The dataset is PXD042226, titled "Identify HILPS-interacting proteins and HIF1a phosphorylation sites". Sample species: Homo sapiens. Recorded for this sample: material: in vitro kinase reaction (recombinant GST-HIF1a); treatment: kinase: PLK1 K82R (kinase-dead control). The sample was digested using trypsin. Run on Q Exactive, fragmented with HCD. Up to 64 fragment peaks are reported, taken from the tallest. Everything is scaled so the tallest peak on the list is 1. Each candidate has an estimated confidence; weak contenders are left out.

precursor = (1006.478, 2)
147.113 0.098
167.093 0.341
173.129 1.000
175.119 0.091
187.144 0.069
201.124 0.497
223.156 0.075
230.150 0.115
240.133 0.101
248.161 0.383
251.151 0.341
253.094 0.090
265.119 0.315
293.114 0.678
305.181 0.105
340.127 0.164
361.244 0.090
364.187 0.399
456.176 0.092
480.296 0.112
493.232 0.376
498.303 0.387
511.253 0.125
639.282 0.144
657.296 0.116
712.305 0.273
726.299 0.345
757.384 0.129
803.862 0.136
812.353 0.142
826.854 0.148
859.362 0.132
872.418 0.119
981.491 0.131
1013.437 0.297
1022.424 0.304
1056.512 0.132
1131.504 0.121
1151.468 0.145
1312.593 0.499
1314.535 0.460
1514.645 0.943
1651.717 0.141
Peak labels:
a2+: 173.129
b12+: 1514.645
YE internal: 293.114
b2+: 201.124
b3+: 364.187
y4+: 498.303
y2+: 248.161
b4+: 493.232
HL internal: 251.151
YE-CO internal: 265.119
b13+: 1651.717
y6+: 757.384
y7+: 872.418
y2-H2O+: 230.150
y4-H2O+: 480.296
y1+: 147.113
YEY internal: 456.176
y3+: 361.244
HL-CO internal: 223.156
Putative IDs:
* SIYEYYHALDSD(+57.02)HLTK - 65%
* SIYEYYH(+57.02)ALDSDHLTK - 5%
Precursor neutral mass: 2010.941 Da